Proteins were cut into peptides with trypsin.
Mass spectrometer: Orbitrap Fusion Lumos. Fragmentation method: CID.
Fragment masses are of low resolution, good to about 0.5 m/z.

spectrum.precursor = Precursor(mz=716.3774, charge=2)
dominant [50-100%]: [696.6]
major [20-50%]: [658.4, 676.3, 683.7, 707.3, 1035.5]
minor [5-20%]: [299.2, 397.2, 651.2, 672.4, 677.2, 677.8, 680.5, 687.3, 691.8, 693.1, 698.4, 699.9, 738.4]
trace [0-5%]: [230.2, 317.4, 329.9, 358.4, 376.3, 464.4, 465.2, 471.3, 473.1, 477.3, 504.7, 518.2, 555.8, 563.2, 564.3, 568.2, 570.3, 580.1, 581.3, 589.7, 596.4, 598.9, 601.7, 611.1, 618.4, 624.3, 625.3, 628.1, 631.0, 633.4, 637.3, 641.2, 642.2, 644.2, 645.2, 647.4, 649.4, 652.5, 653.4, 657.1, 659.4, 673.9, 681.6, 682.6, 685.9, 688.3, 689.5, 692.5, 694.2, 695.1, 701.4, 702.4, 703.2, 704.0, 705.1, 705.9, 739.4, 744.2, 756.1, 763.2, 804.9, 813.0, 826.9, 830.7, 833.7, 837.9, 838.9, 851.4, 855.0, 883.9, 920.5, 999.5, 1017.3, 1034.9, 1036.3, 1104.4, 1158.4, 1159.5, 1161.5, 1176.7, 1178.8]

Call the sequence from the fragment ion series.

The neutral mass calculated from the precursor m/z 716.3774 and charge 2+ is 1430.740 Da.

Starting from water plus a proton (19.018), the y series reads from the C-terminus:
y1 376.3: +357.3 = K(+229.16)
y2 477.3: +101.0 = T
y3 564.3: +87.0 = S
y4 651.2: +86.9 = S
y5 738.4: +87.2 = S
y6 851.4: +113.0 = L/I
y8 1035.5: +184.1 = tentatively A + L/I, or P + S, order unknown
From the final y ion to the full peptide (MH+): 396.2 = residues left unassigned

Result: [396.2 Da][184.1 Da]LSSSTK(+229.16), incomplete where a mass is shown. L stands for leucine or isoleucine, which have the same mass.

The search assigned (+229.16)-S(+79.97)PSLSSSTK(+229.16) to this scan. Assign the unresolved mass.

The gap of 396.2 is (+229.16)-S(+79.97), calculated 396.161.
The gap of 184.1 is PS, calculated 184.085.
Total: 1430.742 Da calculated, 1430.740 Da from the precursor.

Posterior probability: 0.99
Interpreted peaks:
376.3,y1
477.3,y2
564.3,y3
651.2,y4
738.4,y5
851.4,y6
1035.5,y8
397.2,b1
633.4,y4-H2O
676.3,b4-H2O
707.3,prec-H2O²⁺
677.2,b4-H2O+i
739.4,y5+i
1036.3,y8+i